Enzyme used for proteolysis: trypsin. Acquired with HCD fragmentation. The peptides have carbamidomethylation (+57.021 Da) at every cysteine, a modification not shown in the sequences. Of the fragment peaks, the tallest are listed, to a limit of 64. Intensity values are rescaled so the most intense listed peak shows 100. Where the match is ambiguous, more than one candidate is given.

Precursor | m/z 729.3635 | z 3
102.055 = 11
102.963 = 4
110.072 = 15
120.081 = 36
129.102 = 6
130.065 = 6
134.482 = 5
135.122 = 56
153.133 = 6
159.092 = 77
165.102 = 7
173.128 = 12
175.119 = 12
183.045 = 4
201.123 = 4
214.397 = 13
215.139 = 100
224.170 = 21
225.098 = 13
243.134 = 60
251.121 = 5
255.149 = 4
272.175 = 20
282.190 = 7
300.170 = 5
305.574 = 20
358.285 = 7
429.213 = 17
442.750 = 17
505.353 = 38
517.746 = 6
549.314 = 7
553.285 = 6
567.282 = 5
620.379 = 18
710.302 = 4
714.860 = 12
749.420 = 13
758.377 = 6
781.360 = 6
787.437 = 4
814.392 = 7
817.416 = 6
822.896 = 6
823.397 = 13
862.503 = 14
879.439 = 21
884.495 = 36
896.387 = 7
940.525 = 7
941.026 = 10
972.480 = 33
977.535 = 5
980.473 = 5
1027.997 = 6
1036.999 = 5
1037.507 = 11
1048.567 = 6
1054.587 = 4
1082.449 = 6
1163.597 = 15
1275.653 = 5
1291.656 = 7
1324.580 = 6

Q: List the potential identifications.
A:
  IEWLESHQDADIEDFK(+6)AK(+6) (confidence 0.99)

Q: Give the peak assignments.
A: 102.06 imm E, 110.07 imm H, 120.08 imm F, 135.12 y1-H2O, 153.13 y1, 159.09 imm W, 215.14 a2, 224.17 y2, 225.10 internal SH, 243.13 b2, 272.18 internal WL-CO, 282.19 internal FK(+6), 300.17 internal WL, 358.29 y3, 429.21 b3, 505.35 y4, 620.38 y5, 714.86 y12(2+), 749.42 y6, 758.38 b6, 814.39 y14-NH3(2+), 822.90 y14(2+), 862.50 y7, 879.44 y15(2+), 972.48 y16(2+), 977.54 y8, 1028.00 y17-H2O(2+), 1037.00 y17(2+), 1037.51 y17(2+) iso1, 1048.57 y9, 1163.60 y10, 1291.66 y11, 1324.58 b11

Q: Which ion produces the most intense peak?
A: Ion: a2. m/z: 215.139. Corresponds to the first 2 residues (IE), charge 1+, minus CO.

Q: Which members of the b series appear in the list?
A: b2, b3, b6 and b11.